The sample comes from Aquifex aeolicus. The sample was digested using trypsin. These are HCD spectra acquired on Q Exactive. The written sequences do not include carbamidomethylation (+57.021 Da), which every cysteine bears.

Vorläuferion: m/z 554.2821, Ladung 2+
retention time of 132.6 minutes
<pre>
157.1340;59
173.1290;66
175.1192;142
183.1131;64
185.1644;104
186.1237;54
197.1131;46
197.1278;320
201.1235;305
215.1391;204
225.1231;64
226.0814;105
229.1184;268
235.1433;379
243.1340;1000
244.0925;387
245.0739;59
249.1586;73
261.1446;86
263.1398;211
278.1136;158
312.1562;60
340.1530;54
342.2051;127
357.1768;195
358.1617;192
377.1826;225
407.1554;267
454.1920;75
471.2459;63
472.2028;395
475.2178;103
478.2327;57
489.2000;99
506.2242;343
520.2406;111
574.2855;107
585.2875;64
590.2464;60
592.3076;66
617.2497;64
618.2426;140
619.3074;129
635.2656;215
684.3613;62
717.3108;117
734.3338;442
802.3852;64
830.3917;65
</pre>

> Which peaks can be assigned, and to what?
235.1433 a2+
243.1340 y2-H2O+
261.1446 y2+
263.1398 b2+
340.1530 internal ELD-H2O
342.2051 internal LDL
357.1768 internal NEL
358.1617 internal ELD
377.1826 b3+
407.1554 internal YNE
471.2459 y4-H2O+
472.2028 internal NELD
478.2327 a4+
489.2000 b4-NH3+
506.2242 b4+
520.2406 internal YNEL
619.3074 b5+
717.3108 b6-NH3+
734.3338 b6+
830.3917 b7-NH3+

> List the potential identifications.
  VYNELDLEL, 99%

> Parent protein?
Beta lactamase (cphA2, O67103), residues 299 to 307.

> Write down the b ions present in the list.
b2, b3, b4, b5 and b6.